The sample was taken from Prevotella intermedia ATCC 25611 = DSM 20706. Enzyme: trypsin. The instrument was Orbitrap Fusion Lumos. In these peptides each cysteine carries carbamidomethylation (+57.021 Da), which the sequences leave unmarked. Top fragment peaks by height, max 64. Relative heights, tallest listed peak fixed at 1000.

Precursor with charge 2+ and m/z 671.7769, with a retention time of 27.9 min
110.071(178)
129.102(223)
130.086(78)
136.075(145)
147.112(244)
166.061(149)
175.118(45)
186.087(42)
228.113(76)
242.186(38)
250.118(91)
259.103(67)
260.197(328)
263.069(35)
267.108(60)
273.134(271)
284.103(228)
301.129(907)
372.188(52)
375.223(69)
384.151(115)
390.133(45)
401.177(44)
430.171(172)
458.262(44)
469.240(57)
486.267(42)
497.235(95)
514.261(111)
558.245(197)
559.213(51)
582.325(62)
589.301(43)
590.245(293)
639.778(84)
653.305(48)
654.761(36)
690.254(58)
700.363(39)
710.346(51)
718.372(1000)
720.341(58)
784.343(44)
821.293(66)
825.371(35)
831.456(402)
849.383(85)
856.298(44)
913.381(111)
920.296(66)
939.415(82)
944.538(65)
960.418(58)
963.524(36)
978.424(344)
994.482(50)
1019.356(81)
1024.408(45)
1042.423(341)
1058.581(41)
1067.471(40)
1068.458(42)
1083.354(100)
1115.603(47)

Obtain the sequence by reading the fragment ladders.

The precursor is at m/z 671.7769, its charge is 2+, and its neutral mass is 1341.539 Da.

y ions: C-terminus first, starting mass water plus a proton (19.018):
y1 147.112: +128.094 = K
y2 260.197: +113.085 = L/I
y3 375.223: +115.026 = D
y5 653.305: +278.082 = a gap that may be D + Y, or M + M(+15.99) (this step gives no order)
y6 784.343: +131.038 = M
y7 913.381: +129.038 = E
y8 1042.423: +129.042 = E
How far from the last y ion to MH+? 300.12 = a gap that may be H + Y, or N + W (this step gives no order)

Series: b; read from: N-terminus; start: a proton (1.007):
b2 301.129: +300.122 = a gap that may be H + Y, or N + W (this step gives no order)
b3 430.171: +129.042 = E
b4 559.213: +129.042 = E
b5 690.254: +131.041 = M
b6 821.293: +131.039 = M
b8 1083.354: +262.061 = a gap that may be D + M(+15.99), or M + M (this step gives no order)
Between the last b ion and the whole peptide (MH+ - H2O): 241.18 = a gap that may be K + L/I (this step gives no order)

Between the cleavages of b 821.293 and y 375.223, by the precursor mass: 147.04 = M(+15.99)

Partial sequence: [gap 300.122]EEMMM(ox)DLK. Read L as L or I.

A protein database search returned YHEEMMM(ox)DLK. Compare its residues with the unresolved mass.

YH accounts for the 300.122 gap (calc. 300.122).
Calculated mass 1341.540 Da; observed 1341.539 Da.

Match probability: 90%
Next best: YHEEMM(ox)MDLK [5%]
Assigned peaks for the first candidate:
301.129	b2
978.424	y8-CH4SO
1042.423	y8
260.197	y2
590.245	y9^2+
273.134	a2
147.112	y1
129.102	y1-H2O
558.245	y9-CH4SO^2+
110.071	H immonium
430.171	b3
136.075	Y immonium
913.381	y7
1083.354	b8
849.383	y7-CH4SO
639.778	parent-CH4SO^2+
1019.356	b8-CH4SO
130.086	y1-NH3
375.223	y3
821.293	b6
267.108	internal HE
720.341	y6-CH4SO
690.254	b5
559.213	b4
653.305	y5
390.133	internal EEM
1024.408	y8-H2O
458.262	y4-CH4SO
784.343	y6
589.301	y5-CH4SO
242.186	y2-H2O
263.069	internal M(ox)D